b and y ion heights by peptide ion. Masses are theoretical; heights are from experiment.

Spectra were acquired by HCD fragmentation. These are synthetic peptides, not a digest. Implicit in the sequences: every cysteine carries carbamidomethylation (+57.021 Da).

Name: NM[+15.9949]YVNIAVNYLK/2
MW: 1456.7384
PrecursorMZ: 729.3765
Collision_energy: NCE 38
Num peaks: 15
147.113 150 y1
260.197 180 y2
262.086 999 b2
423.260 150 y3
425.149 220 b3
524.217 40 b4
537.303 260 y4
636.372 140 y5
638.260 20 b5
707.409 200 y6
751.344 20 b6
820.493 50 y7
934.536 130 y8
1033.604 60 y9
1196.667 30 y10

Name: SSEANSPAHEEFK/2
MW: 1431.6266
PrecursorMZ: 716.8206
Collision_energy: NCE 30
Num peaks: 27
147.113 190 y1
175.071 220 b2
294.181 350 y2
304.114 310 b3
375.151 190 b4
423.224 80 y3
429.211 60 y7++
472.727 50 y8++
489.194 80 b5
529.749 70 y9++
552.266 170 y4
565.267 260 y10++
576.226 120 b6
629.789 180 y11++
673.305 140 y12++
689.325 220 y5
744.316 20 b8
760.362 100 y6
857.415 999 y7
881.375 70 b9
944.447 509 y8
1010.417 80 b10
1058.490 500 y9
1129.527 300 y10
1139.460 170 b11
1258.570 80 y11
1286.528 80 b12

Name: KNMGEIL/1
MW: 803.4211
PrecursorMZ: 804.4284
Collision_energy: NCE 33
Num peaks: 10
132.102 50 y1
243.145 460 b2
245.186 230 y2
374.186 460 b3
374.229 20 y3
431.207 450 b4
560.250 999 b5
562.291 80 y5
673.334 829 b6
676.333 40 y6

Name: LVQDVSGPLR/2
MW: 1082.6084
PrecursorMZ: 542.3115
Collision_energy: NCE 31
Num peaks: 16
175.119 50 y1
213.160 250 b2
265.158 20 y5++
314.692 10 y6++
341.218 70 b3
385.256 80 y3
436.235 80 y8++
442.277 300 y4
456.245 110 b4
485.769 20 y9++
529.309 729 y5
555.314 20 b5
628.378 310 y6
743.405 629 y7
871.463 999 y8
970.532 60 y9

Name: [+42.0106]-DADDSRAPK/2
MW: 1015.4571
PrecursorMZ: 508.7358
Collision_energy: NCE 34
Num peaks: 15
147.113 50 y1
229.082 100 b2
244.166 200 y2
279.672 190 y5++
315.203 40 y3
337.185 589 y6++
394.698 659 y7++
430.217 999 y8++
471.304 40 y4
558.336 500 y5
673.363 230 y6
702.269 70 b6
773.306 100 b7
788.390 519 y7
859.427 100 y8